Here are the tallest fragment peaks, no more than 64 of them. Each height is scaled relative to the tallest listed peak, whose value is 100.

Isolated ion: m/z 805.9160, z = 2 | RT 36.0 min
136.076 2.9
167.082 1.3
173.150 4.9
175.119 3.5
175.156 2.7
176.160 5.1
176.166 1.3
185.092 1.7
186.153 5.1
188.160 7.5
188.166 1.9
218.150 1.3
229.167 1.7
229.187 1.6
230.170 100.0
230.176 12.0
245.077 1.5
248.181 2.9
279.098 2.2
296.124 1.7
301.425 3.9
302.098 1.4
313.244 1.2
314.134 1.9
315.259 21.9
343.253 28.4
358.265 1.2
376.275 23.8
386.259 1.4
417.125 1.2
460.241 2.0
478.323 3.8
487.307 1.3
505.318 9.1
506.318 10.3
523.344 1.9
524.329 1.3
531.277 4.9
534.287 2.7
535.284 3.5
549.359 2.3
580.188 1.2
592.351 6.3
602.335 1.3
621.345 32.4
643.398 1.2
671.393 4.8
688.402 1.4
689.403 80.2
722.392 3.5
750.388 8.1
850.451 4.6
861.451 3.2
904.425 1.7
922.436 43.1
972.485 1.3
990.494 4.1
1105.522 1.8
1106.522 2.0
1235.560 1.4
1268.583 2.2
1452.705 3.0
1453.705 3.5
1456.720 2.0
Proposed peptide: [TMT6plex]-LYDEGDPSEK[TMT6plex]
Conf.: 0.90
Molecular formula: C65[13C]8H113N13[15N]2O25
Monoisotopic mass: 1609.8241 Da
Mass error: -4.1 ppm
Intensity explained: 81%
Cleavages seen: 8 of 9
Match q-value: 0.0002
From protein: Nucleus accumbens-associated protein 1 (Nacc1, Q7TSZ8)
Organism: Mus musculus
Measured neutral mass: 1609.817 Da
Stretches of unproven order: G5-D6
Fragment matches: 136.076 is imm(Y) | 167.082 is internal-PS-H2O | 185.092 is internal-PS | 230.170 is tag ion | 245.077 is internal-DE | 279.098 is internal-YD | 296.124 is internal-PSE-H2O | 302.098 is internal-DEG | 314.134 is internal-PSE | 315.259 is a1 | 343.253 is b1 | 358.265 is y1-H2O | 376.275 is y1 | 417.125 is internal-DEGD | 478.323 is a2 | 487.307 is y2-H2O | 505.318 is y2 | 506.318 is b2 | 592.351 is y3 | 621.345 is b3 | 671.393 is y4-H2O | 689.403 is y4 | 722.392 is a4 | 750.388 is b4 | 861.451 is y6 | 904.425 is b6-H2O | 922.436 is b6 | 972.485 is y7-H2O | 990.494 is y7 | 1105.522 is y8 | 1106.522 is b8 | 1235.560 is b9 | 1268.583 is y9

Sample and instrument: Sample source (organism): Mus musculus. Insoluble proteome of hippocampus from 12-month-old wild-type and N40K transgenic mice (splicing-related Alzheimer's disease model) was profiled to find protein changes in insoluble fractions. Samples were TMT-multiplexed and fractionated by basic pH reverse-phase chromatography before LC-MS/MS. The peptides come from proteins digested with trypsin. Recorded with HCD fragmentation (instrument: Q Exactive HF).